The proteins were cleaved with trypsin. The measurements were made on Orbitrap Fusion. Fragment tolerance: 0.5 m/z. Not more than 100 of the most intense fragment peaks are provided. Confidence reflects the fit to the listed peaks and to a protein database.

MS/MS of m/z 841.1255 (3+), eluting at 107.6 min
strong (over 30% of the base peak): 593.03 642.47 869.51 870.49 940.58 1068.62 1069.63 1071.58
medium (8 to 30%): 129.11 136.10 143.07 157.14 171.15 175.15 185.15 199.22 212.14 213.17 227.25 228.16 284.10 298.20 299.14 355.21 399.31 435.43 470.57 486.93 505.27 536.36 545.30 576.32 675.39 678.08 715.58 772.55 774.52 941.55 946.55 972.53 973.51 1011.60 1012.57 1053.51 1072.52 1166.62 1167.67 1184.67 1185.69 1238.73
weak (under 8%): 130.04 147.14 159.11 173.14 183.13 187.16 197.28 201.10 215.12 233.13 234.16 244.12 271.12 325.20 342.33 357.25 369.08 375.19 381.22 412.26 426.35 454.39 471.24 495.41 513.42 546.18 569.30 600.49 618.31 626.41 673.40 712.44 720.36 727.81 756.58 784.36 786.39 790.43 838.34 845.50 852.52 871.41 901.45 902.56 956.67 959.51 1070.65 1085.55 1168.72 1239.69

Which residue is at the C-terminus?
R (arginine).

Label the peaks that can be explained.
143.07 (a_2), 157.14 (y_1-H2O), 171.15 (b_2), 175.15 (y_1), 325.20 (b_4-H2O), 357.25 (y_3-H2O), 375.19 (y_3), 412.26 (b_5-H2O), 435.43 (y_8^2), 486.93 (b_11^2), 536.36 (b_12^2), 545.30 (y_5), 546.18 (y_5 iso1), 593.03 (b_13^2), 626.41 (b_7-H2O), 642.47 (b_14^2), 678.08 (b_15^2), 772.55 (y_7), 786.39 (b_9), 852.52 (y_8-NH3), 869.51 (y_8), 870.49 (y_8 iso1), 901.45 (b_10), 940.58 (y_9), 941.55 (y_9 iso1), 972.53 (b_11), 973.51 (b_11 iso1), 1011.60 (y_10), 1012.57 (y_10 iso1), 1053.51 (b_12-H2O), 1068.62 (y_11), 1069.63 (y_11 iso1), 1071.58 (b_12), 1072.52 (b_12 iso1), 1166.62 (b_13-H2O), 1167.67 (y_12), 1168.72 (y_12 iso1), 1184.67 (b_13), 1238.73 (y_13), 1239.69 (y_13 iso1)

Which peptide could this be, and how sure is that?
LGDGSTIAADAVLVAVGAAPNIGLAER
Chance of being right: 0.99
Also possible: n/a